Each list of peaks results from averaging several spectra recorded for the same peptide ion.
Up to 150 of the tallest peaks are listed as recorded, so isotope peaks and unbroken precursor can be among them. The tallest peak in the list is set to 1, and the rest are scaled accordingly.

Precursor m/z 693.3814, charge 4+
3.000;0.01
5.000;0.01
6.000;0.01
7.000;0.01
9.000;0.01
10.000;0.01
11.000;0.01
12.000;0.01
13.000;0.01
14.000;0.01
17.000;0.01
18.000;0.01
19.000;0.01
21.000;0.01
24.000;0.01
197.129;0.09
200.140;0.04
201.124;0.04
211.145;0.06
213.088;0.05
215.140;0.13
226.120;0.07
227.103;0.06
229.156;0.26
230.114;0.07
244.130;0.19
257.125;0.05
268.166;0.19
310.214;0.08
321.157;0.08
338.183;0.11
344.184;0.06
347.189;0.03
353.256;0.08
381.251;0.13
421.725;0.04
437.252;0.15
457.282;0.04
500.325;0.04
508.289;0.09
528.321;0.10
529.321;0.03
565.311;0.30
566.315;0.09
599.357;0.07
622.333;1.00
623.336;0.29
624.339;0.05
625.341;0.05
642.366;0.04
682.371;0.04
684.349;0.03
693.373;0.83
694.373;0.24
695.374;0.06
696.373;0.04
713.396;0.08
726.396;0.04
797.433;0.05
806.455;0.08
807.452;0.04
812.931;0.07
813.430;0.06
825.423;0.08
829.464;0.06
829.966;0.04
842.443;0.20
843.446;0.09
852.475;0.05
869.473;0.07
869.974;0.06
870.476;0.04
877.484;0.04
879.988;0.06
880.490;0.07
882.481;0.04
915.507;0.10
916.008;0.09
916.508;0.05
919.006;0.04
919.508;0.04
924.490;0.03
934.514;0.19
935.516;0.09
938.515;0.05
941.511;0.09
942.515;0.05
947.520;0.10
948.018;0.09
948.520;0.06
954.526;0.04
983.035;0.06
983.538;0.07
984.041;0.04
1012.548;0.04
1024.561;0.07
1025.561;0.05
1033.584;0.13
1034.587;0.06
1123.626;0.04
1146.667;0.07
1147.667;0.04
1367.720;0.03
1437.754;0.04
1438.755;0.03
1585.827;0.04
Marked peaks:
m/z 338.183: y2
m/z 437.252: y3
m/z 508.289: y4
m/z 565.311: y5
m/z 622.333: y6
m/z 347.189: y7^2
m/z 806.455: y8
m/z 877.484: y9
m/z 934.514: y10
m/z 1033.584: y11
m/z 1146.667: y12
m/z 642.366: y13^2
m/z 829.464: y17^2
m/z 879.988: y18^2
m/z 915.507: y19^2
m/z 797.433: y24^3
m/z 268.166: b3
m/z 381.251: b4
m/z 528.321: b5
m/z 599.357: b6
m/z 713.396: b7
m/z 842.443: b8
m/z 941.511: b9
m/z 1012.548: b10
m/z 812.931: b16^2
m/z 869.473: b17^2
m/z 919.006: b18^2
m/z 947.520: b19^2
m/z 983.035: b20^2
m/z 321.157: y2-NH3
m/z 825.423: b8-NH3
m/z 924.490: b9-NH3
m/z 938.515: b19-H2O^2
m/z 353.256: a4
m/z 500.325: a5
m/z 197.129: int(PV)
m/z 230.114: int(ATG)
m/z 257.125: int(AGGA)
m/z 310.214: int(PVI)
m/z 457.282: int(PVIF)
m/z 529.321: b5 isotope
m/z 566.315: y5 isotope
m/z 623.336: y6 isotope
m/z 624.339: y6 2nd isotope
m/z 807.452: y8 isotope
m/z 813.430: b16^2 isotope
m/z 829.966: y17^2 isotope
m/z 843.446: b8 isotope
m/z 869.974: b17^2 isotope
m/z 870.476: b17^2 2nd isotope
m/z 880.490: y18^2 isotope
m/z 916.008: y19^2 isotope
m/z 916.508: y19^2 2nd isotope
m/z 919.508: b18^2 isotope
m/z 935.516: y10 isotope
m/z 942.515: b9 isotope
m/z 948.018: b19^2 isotope
m/z 948.520: b19^2 2nd isotope
m/z 983.538: b20^2 isotope
m/z 984.041: b20^2 2nd isotope
m/z 1034.587: y11 isotope
m/z 1147.667: y12 isotope
First choice: APVIFANEVATGLFGHLVGAIAGGAVYR (very high, 99%)
Share of listed intensity explained: 68%; Cleavages seen: 21 of 27

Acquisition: Organism: Escherichia coli. Note that fragmentation was by HCD.